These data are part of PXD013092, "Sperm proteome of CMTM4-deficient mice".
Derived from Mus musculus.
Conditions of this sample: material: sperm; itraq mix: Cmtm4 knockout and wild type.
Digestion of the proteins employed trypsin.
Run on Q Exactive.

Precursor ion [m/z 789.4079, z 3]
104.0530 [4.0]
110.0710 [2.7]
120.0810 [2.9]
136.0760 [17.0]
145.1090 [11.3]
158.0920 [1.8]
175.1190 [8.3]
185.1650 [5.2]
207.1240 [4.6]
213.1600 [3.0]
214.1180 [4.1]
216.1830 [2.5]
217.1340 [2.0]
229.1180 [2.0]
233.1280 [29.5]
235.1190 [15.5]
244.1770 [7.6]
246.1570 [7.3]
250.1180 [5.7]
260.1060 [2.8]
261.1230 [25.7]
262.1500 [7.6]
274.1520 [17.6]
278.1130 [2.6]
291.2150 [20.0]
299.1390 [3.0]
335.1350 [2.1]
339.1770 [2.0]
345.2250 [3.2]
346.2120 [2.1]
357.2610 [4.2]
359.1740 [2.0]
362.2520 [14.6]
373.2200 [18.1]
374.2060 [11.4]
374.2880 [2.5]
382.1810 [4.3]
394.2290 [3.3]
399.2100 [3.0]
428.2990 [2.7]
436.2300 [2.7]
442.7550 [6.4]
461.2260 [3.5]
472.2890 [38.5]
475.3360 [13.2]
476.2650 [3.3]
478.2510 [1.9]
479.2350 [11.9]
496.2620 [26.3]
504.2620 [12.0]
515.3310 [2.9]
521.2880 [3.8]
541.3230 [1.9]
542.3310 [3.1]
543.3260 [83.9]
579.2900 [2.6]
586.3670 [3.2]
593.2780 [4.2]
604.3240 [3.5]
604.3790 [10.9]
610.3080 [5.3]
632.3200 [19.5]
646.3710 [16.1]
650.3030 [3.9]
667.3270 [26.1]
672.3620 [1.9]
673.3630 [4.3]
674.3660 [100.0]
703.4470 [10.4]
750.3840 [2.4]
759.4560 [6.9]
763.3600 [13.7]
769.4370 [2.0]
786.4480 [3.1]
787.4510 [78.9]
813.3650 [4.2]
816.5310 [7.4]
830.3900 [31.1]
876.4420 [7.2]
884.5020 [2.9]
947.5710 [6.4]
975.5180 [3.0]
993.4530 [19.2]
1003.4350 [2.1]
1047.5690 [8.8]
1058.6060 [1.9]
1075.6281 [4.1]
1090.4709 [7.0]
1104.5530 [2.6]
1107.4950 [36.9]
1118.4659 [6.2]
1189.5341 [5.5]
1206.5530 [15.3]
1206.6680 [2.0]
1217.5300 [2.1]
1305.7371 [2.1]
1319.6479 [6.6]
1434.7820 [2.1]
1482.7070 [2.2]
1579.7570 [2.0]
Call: (+144.10)-VLDAMLPYLVNYYGNPHSR, confident, 99%
PTMs: an iTRAQ 4-plex tag on the N-terminus; Formula: C106[13C]3H164N27[15N]O29S; Mass error: +0.3 ppm; Explained intensity: 71%; Bonds covered: 17 of 18; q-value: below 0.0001; Measured neutral mass: 2365.202 Da
Matched peaks:
* 104.05 = imm M
* 110.07 = imm H
* 136.08 = imm Y
* 145.11 = tag ion
* 158.09 = y1-NH3
* 175.12 = y1
* 185.17 = internal LV-CO
* 207.12 = internal PH-CO
* 213.16 = internal LV
* 214.12 = internal VN
* 216.18 = a1
* 229.12 = internal LD
* 233.13 = internal PY-CO
* 235.12 = internal PH
* 244.18 = b1
* 250.12 = internal NY-CO
* 261.12 = internal PY
* 262.15 = y2
* 278.11 = internal NY
* 335.14 = internal YGN
* 357.26 = b2
* 374.21 = internal LPY
* 382.18 = y3-NH3
* 399.21 = y3
* 472.29 = b3
* 478.25 = y4-H2O
* 479.24 = y4-NH3
* 496.26 = y4
* 515.33 = a4
* 543.33 = b4
* 593.28 = y5-NH3
* 610.31 = y5
* 646.37 = a5
* 650.30 = y6-NH3
* 667.33 = y6
* 674.37 = b5
* 750.38 = internal PYLVNY
* 759.46 = a6
* 769.44 = b6-H2O
* 787.45 = b6
* 813.37 = y7-NH3
* 830.39 = y7
* 884.50 = b7
* 993.45 = y8
* 1047.57 = b8
* 1090.47 = y9-NH3
* 1107.50 = y9
* 1189.53 = y10-NH3
* 1319.65 = y11
* 1482.71 = y12
* 1579.76 = y13